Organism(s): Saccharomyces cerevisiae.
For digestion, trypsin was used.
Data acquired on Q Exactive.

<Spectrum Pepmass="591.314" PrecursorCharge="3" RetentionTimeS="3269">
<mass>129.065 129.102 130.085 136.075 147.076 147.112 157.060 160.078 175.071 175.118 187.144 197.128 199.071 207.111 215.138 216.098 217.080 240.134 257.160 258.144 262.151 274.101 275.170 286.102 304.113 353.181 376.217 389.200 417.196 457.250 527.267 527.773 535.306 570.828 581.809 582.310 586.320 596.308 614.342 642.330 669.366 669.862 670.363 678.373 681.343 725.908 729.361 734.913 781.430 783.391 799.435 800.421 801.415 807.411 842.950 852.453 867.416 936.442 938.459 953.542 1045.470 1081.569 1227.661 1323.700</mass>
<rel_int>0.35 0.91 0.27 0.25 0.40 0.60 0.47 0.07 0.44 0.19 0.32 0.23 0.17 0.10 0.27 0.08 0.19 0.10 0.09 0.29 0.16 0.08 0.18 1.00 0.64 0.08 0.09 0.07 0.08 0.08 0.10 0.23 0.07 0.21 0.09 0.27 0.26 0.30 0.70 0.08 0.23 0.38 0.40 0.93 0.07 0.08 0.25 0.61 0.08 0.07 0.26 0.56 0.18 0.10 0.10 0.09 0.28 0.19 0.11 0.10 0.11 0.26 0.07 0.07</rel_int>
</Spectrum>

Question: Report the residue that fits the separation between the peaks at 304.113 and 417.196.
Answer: Delta = 113.083; match: leucine or isoleucine (L/I) (residue mass 113.084).

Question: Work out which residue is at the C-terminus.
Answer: Lysine, written K.

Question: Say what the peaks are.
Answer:
int. AG	129.065
y1-H2O	129.102
y1-NH3	130.085
a2	147.076
y1	147.112
b2-H2O	157.060
b2	175.071
int. SE-H2O	199.071
int. QS	216.098
int. SE	217.080
y2-H2O	257.160
y2-NH3	258.144
y2	275.170
b3-H2O	286.102
b3	304.113
y3	376.217
a4	389.200
b4	417.196
y10++	535.306
y11++	570.828
y12++	614.342
y13-H2O++	669.366
y13-NH3++	669.862
y13-NH3++ iso1	670.363
y13++	678.373
y14-H2O++	725.908
y14++	734.913
y8-NH3	783.391
y15++	799.435
y8	800.421
y16++	842.950

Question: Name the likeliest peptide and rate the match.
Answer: SSEIQSAIRPAGQATQK
Reliability: high, 99%